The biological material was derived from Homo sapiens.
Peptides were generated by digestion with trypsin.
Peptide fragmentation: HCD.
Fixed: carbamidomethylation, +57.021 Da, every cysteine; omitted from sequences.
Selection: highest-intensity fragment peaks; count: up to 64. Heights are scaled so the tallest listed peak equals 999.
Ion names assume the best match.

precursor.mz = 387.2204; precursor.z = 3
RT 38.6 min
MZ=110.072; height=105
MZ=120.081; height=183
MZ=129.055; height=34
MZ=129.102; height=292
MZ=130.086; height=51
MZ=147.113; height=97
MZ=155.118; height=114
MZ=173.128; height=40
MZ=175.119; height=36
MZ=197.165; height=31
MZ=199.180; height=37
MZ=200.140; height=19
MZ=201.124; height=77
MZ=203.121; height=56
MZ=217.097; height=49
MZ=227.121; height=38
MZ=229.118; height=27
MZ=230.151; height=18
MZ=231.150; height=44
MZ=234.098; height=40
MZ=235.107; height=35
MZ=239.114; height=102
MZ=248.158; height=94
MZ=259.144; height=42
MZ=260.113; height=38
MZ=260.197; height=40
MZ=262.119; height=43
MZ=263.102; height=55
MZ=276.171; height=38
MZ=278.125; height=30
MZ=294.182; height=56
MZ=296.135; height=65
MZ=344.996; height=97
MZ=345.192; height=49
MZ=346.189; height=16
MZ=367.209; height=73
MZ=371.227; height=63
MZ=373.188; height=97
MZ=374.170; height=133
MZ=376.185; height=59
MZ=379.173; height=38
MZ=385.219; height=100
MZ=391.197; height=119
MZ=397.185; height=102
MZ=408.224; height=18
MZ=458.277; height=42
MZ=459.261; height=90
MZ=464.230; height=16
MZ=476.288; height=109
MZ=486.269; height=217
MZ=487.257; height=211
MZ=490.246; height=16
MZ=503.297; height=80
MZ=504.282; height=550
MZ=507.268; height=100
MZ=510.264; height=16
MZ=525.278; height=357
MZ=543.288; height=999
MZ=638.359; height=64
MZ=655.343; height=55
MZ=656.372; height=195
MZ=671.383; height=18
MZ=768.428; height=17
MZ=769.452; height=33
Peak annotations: Imm-H = 110.072, Imm-F = 120.081, y1-H2O = 129.102, y1-NH3 = 130.086, y1 = 147.113, int. N(deam)I-CO = 201.124, int. N(deam)I = 229.118, y2-H2O = 230.151, int. FN(deam)-CO = 235.107, int. TH = 239.114, y2 = 248.158, b2-NH3 = 259.144, int. FN(deam) = 263.102, b2 = 276.171, int. GTH-H2O = 278.125, int. GTH = 296.135, y3-H2O = 367.209, b3-H2O = 373.188, b3-NH3 = 374.170, int. FN(deam)I = 376.185, y3 = 385.219, b3 = 391.197, int. GTHT = 397.185, a4 = 476.288, y4 = 486.269, b4-NH3 = 487.257, b4 = 504.282, y5-H2O = 525.278, y5 = 543.288, y6-H2O = 638.359, y6 = 656.372, y7 = 769.452
Interpretation: KFN(deam)ILGTHTK
Confidence: firm
Mods: deamidation on N3
Theoretical neutral mass: 1158.6397 Da
Share of listed intensity explained: 77%
Bond coverage: 8 of 9
Protein: Signal transducer and activator of transcription 1-alpha/beta (STAT1, P42224)
Residues: 379-388
Species: Homo sapiens
Stretches of unproven order: K1-F2